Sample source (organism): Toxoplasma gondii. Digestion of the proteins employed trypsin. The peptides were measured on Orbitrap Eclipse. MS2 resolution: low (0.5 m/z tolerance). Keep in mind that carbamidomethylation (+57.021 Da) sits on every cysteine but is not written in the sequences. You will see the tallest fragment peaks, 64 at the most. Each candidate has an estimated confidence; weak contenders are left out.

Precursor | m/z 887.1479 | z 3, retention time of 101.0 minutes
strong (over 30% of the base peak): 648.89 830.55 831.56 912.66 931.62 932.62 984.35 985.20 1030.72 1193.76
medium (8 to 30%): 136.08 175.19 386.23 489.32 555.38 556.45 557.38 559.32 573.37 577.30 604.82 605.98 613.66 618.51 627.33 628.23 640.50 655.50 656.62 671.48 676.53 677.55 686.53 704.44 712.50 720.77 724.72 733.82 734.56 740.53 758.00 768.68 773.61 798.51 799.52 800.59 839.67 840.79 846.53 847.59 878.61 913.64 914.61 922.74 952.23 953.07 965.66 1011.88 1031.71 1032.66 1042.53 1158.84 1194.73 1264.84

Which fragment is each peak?
| m/z | ion |
|---|---|
| 175.19 | y1 +R |
| 686.53 | y6 |
| 773.61 | y7 +S |
| 830.55 | y8 +G |
| 931.62 | y9 +T |
| 1030.72 | y10 +V |
| 1193.76 | y11 +Y |
| 1264.84 | y12 +A |
| 557.38 | b5 |
| 799.52 | b7 +LE |
| 912.66 | b8 +I |
| 613.66 | b11^2+ +PSE |
| 648.89 | b12^2+ +A |
| 136.08 | imm. Y |
| 831.56 | y8 M+1 |
| 932.62 | y9 M+1 |
| 1031.71 | y10 M+1 |
| 1194.73 | y11 M+1 |

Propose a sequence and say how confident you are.
KDLTVLEIPSEAVAYVTGSNGQVLR (near certain)

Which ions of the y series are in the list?
y1, y6, y7, y8, y9, y10, y11 and y12.

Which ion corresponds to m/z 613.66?
m/z 613.66: b11^2+, the first 11 residues (KDLTVLEIPSE), charge 2+.

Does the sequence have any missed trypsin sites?
1, C-terminal to K1.

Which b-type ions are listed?
b5, b7, b8, b11 and b12.